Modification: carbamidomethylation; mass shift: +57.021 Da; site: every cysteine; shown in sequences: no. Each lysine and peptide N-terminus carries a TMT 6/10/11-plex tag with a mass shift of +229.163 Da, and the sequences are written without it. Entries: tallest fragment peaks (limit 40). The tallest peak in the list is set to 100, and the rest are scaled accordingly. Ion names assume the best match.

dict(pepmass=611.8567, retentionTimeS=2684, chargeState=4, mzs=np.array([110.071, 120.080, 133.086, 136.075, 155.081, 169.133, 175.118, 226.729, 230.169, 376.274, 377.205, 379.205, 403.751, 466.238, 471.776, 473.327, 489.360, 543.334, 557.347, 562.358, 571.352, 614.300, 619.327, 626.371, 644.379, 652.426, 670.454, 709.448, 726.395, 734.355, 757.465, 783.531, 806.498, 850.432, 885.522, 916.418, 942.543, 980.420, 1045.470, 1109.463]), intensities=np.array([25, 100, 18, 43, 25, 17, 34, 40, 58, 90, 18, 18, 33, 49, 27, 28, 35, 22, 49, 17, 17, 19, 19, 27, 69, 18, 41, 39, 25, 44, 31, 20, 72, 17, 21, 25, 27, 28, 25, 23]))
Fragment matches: 376.274 = y_1 +K | 489.360 = y_2 +L | 652.426 = y_3 +Y | 709.448 = y_4 +G | 806.498 = y_5 +P | 403.751 = y_5^2+ | 543.334 = b_3 +IAE | 644.379 = b_4 +T | 757.465 = b_5 +I | 885.522 = b_6 +Q | 942.543 = b_7 +G | 626.371 = b_4-H2O | 136.075 = imm(Y) | 230.169 = cleaved tag
Peptide candidates:
1. IAETIQGVGGAVELAPGYLK, 0.99
Modifications: only the fixed ones
Calculated mass: 2443.4092 Da
Precursor mass error: -4.7 ppm
Cleavages seen: 10 of 19
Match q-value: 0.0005
Termini: one end was not made by the enzyme
Residues the ladder does not order: I1-E3, V8-A15

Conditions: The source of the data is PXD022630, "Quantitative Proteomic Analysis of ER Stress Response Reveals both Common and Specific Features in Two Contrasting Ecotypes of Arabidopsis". The origin of the sample is Arabidopsis thaliana. Proteolysis was carried out with trypsin. For these measurements the instrument was Q Exactive and fragmentation was done by HCD.